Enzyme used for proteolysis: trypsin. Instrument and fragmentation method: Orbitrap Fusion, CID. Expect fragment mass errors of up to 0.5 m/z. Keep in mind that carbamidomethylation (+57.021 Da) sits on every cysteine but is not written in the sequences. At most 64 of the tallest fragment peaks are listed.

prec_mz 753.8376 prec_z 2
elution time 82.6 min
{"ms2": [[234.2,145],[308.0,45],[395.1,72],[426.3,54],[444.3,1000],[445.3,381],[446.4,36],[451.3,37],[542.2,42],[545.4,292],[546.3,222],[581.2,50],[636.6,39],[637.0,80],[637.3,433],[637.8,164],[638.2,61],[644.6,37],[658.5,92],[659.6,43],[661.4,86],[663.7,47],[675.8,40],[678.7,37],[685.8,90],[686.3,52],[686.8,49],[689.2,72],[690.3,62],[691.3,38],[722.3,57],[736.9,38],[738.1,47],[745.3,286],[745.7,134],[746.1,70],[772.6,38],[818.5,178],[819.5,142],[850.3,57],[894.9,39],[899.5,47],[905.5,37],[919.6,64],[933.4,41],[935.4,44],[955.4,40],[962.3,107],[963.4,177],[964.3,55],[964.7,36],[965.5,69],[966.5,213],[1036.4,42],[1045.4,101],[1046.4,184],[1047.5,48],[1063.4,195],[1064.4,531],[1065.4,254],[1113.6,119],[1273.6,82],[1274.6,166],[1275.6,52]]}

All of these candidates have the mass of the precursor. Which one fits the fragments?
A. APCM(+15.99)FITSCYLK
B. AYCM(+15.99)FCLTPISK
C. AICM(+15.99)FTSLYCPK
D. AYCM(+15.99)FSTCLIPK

Candidate B. The matched b and y ions number 0 for A, 13 for B, 1 for C and 6 for D.

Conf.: 0.99
Peaks accounted for: y2 234.2 | y4 444.3 | y5 545.4 | y6 658.5 | y7 818.5 | y8 965.5 | y10^2+ 637.0 | b3 395.1 | b4 542.2 | b5 689.2 | b8 1063.4 | b10 1273.6 | y4-H2O 426.3 | b8-H2O 1045.4 | a5 661.4 | precursor-NH3^2+ 745.7 | y4 13C 445.3 | y6 13C 659.6